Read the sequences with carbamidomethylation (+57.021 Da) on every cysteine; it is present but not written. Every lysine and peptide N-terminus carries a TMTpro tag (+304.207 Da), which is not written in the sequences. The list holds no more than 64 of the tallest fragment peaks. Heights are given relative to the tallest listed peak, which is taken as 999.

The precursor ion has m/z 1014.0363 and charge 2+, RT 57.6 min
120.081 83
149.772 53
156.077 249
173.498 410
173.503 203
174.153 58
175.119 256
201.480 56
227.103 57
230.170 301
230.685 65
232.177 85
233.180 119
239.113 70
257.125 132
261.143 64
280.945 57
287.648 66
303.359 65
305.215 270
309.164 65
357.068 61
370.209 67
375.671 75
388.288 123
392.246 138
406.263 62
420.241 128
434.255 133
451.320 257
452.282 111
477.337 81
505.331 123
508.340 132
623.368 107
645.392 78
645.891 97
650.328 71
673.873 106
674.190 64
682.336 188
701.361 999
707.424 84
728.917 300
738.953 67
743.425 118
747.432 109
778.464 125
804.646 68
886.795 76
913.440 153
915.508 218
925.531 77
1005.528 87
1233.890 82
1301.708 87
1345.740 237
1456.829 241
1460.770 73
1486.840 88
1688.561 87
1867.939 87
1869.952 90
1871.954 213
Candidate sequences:
- FDDKPDYSYLR (near certain)
Mods: only the fixed ones; Chemical formula: C81[13C]14H141N17[15N]4O27; Mass error: -3.8 ppm; Matched intensity: 29%; Cleavages seen: 6 of 10; Observed mass: 2026.058 Da; Order not fixed by the main ion series: P5-D6, Y7-L10
Peaks accounted for:
y1 175.119
y5 701.361
y7 913.440
y8 1345.740
y9 1460.770
b1 452.282
b3 682.336
precursor-NH3++ 1005.528
int DKP 645.392
imm(F) 120.081
intact tag 305.215

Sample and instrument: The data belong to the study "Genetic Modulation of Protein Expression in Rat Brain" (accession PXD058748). Sample origin: Rattus norvegicus. Conditions of this sample: material: whole brain. The proteins were cleaved with trypsin. Tandem mass spectra were obtained on Orbitrap Fusion by means of HCD fragmentation.